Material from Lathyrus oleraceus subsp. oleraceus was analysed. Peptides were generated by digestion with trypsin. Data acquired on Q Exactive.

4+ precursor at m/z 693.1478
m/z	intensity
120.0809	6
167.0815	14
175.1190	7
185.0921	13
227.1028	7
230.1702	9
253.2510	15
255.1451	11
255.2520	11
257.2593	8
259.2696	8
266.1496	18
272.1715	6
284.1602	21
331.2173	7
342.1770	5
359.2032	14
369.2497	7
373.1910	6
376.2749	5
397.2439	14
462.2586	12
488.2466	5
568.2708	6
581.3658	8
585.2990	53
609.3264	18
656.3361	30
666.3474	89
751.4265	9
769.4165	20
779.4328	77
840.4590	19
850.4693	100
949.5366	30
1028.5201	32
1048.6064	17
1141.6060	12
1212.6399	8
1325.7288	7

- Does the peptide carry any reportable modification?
  Yes (a TMT 6/10/11-plex tag on the N-terminus).

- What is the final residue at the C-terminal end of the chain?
  That is arginine (R).

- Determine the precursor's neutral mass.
  Computed: 2768.562 Da. Method: (m/z − 1.00728) × 4.

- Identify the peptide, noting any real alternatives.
    [TMT6plex]-TMFGIAVVPSVLLALGMAIAPESPR (99%)

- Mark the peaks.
  immonium F = 120.0809 | internal PS-H2O = 167.0815 | y(1) = 175.1190 | internal PS = 185.0921 | internal PE = 227.1028 | whole tag = 230.1702 | y(2)-NH3 = 255.1451 | internal VPS-H2O = 266.1496 | y(2) = 272.1715 | internal VPS = 284.1602 | b(1) = 331.2173 | y(3)-NH3 = 342.1770 | y(3) = 359.2032 | internal ALGM = 373.1910 | internal PSVL = 397.2439 | b(2) = 462.2586 | y(4) = 488.2466 | y(5)-NH3 = 568.2708 | internal PSVLLA = 581.3658 | y(5) = 585.2990 | b(3) = 609.3264 | y(6) = 656.3361 | b(4) = 666.3474 | y(7) = 769.4165 | b(5) = 779.4328 | y(8) = 840.4590 | b(6) = 850.4693 | b(7) = 949.5366 | y(10) = 1028.5201 | b(8) = 1048.6064 | y(11) = 1141.6060 | y(12) = 1212.6399 | y(13) = 1325.7288